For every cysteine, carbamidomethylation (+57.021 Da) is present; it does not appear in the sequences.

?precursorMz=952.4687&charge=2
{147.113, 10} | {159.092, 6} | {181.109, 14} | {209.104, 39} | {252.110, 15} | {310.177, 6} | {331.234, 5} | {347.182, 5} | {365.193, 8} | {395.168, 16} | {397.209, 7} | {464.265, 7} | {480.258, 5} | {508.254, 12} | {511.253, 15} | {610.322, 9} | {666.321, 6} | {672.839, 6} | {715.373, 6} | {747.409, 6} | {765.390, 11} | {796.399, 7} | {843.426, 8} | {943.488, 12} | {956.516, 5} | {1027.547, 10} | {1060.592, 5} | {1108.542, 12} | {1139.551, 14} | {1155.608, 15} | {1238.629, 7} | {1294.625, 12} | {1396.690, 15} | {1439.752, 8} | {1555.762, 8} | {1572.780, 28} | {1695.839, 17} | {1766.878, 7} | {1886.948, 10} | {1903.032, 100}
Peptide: HAGEISAVTNQWVNSYK [almost certain, 99%]
Mods: none; Elemental formula: C84H126N24O27; Theoretical neutral mass: 1902.9224 Da; Precursor error: +0.2 ppm; Backbone bonds with an ion: 12 of 16; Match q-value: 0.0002; Neutral mass: 1902.923 Da
Ion assignments:
147.113 y(1)
310.177 y(2)
397.209 y(3)
511.253 y(4)
610.322 y(5)
796.399 y(6)
1139.551 y(9)
1238.629 y(10)
1396.690 y(12)
1695.839 y(15)
1766.878 y(16)
209.104 b(2)
395.168 b(4)
508.254 b(5)
666.321 b(7)
765.390 b(8)
1108.542 b(11)
1294.625 b(12)
181.109 a(2)
480.258 a(5)
159.092 imm W

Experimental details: Taxonomy: Streptomyces rimosus subsp. rimosus. Conditions of this sample: material: cells. Digested with trypsin. The data come from Q Exactive HF. Multiply charged fragments may be listed at their singly charged m/z, since the data were charge-deconvoluted.